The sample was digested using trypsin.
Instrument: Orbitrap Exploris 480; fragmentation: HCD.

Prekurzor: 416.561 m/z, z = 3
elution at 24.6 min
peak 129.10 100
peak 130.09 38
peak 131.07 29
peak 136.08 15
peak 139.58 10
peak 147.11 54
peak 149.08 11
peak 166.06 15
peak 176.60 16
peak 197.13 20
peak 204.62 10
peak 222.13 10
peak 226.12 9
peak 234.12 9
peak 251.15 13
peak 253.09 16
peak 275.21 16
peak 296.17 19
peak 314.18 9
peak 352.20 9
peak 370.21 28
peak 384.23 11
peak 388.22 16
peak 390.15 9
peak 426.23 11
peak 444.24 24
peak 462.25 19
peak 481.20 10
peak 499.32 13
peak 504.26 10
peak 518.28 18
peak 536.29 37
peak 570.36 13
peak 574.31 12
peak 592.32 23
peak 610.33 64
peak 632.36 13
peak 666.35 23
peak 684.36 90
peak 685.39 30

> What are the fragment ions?
147.11 is y1 +K, 275.21 is y2 +K, 632.36 is y5 +DEL, 251.15 is b2 +IH, 129.10 is y1-18, 130.09 is y1-17, 499.32 is y4-18

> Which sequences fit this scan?
1. IHHDLDELKK - 99%

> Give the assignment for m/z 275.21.
The peak at m/z 275.21 belongs to y2, i.e. the last 2 residues (KK), charge 1+.

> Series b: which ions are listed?
b2.

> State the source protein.
Uncharacterized protein (AXG93_48s1110, A0A176VWI1), residues 718 to 727; the same sequence is also encoded elsewhere (other genes: 1).